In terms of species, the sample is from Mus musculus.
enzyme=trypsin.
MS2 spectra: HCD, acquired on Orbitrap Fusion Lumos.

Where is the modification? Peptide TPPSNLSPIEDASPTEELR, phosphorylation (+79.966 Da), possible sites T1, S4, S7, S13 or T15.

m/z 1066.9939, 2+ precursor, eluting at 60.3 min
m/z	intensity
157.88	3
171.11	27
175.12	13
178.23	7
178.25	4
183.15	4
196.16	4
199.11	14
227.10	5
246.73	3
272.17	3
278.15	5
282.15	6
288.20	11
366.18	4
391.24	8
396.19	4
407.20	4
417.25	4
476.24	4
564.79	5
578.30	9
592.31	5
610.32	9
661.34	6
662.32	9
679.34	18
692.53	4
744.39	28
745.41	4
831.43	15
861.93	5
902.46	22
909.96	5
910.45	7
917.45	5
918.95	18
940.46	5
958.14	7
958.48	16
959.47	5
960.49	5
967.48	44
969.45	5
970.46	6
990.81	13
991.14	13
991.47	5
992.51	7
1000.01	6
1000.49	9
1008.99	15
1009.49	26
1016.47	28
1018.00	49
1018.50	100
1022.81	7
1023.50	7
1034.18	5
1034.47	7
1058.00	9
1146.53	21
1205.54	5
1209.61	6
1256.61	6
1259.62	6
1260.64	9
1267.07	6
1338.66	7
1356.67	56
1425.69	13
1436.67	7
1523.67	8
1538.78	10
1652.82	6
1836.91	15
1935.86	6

The site is S7, that is, TPPSNLS(ph)PIEDASPTEELR. It is S7, and not S4, that fits b6 at 610.32 and y13 at 1523.67. S7 fits b2 at 199.11, b6 at 610.32 and y18++ at 1016.47; the alternative, T1, fails to. Checked against y8 at 902.46, y10 at 1146.53 and y12 at 1356.67: S7 fits, no fit for S13.

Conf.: near certain, 99%
Peak labels: 1356.67 is y12; 1018.00 is precursor-H3PO4++; 967.48 is y18-H3PO4++; 744.39 is y6; 1016.47 is y18++; 171.11 is a2; 902.46 is y8; 1146.53 is y10; 918.95 is y17-H3PO4++; 679.34 is b7-H3PO4; 1836.91 is y17-H3PO4; 831.43 is y7; 199.11 is b2; 175.12 is y1; 1425.69 is y13-H3PO4; 288.20 is y2; 1538.78 is y14-H3PO4; 1058.00 is precursor-H2O++; 610.32 is b6; 1523.67 is y13; 1338.66 is y12-H2O; 1259.62 is y11; 1652.82 is y15-H3PO4; 282.15 is internal-PPS; 970.46 is b9-H2O iso1; 592.31 is b6-H2O; 278.15 is b3-H2O; 969.45 is b9-H2O; 396.19 is internal-PPSN